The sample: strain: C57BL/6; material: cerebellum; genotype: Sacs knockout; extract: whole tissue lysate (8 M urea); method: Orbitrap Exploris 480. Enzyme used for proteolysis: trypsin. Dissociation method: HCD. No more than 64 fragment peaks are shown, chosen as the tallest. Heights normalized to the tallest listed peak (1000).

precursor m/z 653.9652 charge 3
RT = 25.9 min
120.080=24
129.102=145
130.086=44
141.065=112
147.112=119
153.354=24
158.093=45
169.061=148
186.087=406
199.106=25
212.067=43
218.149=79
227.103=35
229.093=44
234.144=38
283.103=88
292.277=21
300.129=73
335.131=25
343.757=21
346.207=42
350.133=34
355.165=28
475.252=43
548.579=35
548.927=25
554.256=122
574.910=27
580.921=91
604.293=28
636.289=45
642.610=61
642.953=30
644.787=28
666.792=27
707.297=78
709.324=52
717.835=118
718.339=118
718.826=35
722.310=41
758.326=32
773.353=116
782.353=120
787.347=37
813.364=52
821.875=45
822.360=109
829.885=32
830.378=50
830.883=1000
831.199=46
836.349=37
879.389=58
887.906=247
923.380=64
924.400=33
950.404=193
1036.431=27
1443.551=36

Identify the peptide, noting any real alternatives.
ANNPEQNRLSECEEQAK - 99%

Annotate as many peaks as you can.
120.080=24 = ?
129.102=145 = y1-H2O
130.086=44 = y1-NH3
141.065=112 = ?
147.112=119 = y1
153.354=24 = ?
158.093=45 = a2
169.061=148 = b2-NH3
186.087=406 = b2
199.106=25 = PE-CO internal
212.067=43 = ?
218.149=79 = y2
227.103=35 = PE internal
229.093=44 = NN internal
234.144=38 = ?
283.103=88 = b3-NH3
292.277=21 = ?
300.129=73 = b3
335.131=25 = ?
343.757=21 = ?
346.207=42 = y3
350.133=34 = ?
355.165=28 = ?
475.252=43 = y4
548.579=35 = ?
548.927=25 = ?
554.256=122 = b10-NH3(2+)
574.910=27 = ?
580.921=91 = ?
604.293=28 = y5
636.289=45 = ?
642.610=61 = ?
642.953=30 = ?
644.787=28 = ?
666.792=27 = ?
707.297=78 = y6
709.324=52 = y12-NH3(2+)
717.835=118 = y12(2+)
718.339=118 = y12(2+) isotope
718.826=35 = ?
722.310=41 = ?
758.326=32 = ?
773.353=116 = y13-H2O(2+)
782.353=120 = y13(2+)
787.347=37 = ?
813.364=52 = ?
821.875=45 = y14-H2O(2+)
822.360=109 = y14-NH3(2+)
829.885=32 = ?
830.378=50 = ?
830.883=1000 = y14(2+)
831.199=46 = ?
836.349=37 = y7
879.389=58 = y15-NH3(2+)
887.906=247 = y15(2+)
923.380=64 = y8
924.400=33 = ?
950.404=193 = ?
1036.431=27 = ?
1443.551=36 = ?

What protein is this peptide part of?
Staphylococcal nuclease domain-containing protein 1 (SND1, Q7KZF4, Homo sapiens), residues 141 to 157 (shared; other genes: 1).